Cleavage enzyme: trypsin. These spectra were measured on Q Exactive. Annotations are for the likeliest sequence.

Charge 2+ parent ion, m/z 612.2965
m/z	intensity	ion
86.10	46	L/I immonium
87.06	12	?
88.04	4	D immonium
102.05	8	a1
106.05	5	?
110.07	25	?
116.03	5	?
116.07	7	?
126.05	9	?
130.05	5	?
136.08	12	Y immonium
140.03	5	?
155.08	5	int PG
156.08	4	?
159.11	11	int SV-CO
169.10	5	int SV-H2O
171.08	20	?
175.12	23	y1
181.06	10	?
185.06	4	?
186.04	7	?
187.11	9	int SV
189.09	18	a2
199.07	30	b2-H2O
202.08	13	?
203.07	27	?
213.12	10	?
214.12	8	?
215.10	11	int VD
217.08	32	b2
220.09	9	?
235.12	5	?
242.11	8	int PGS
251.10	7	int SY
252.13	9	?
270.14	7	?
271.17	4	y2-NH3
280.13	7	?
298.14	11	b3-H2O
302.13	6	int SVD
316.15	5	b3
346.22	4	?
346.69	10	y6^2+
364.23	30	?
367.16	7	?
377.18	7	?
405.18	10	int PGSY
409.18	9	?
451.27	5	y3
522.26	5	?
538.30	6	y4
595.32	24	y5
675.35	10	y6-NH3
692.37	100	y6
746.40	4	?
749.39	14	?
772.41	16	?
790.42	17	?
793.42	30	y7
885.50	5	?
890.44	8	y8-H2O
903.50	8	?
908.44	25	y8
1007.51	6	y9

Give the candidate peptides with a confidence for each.
ESVDTPGSYIR (prob. 0.99)

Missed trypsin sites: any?
No missed cleavages.

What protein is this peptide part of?
Alpha-L-arabinofuranosidase B (abfB, P42255), residues 405 to 415; the same sequence is also encoded elsewhere (other genes: 3).

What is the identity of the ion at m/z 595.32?
At m/z 595.32: y5, corresponding to the last 5 residues (GSYIR), charge 1+.

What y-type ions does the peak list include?
y1, y3, y4, y5, y6, y7, y8 and y9.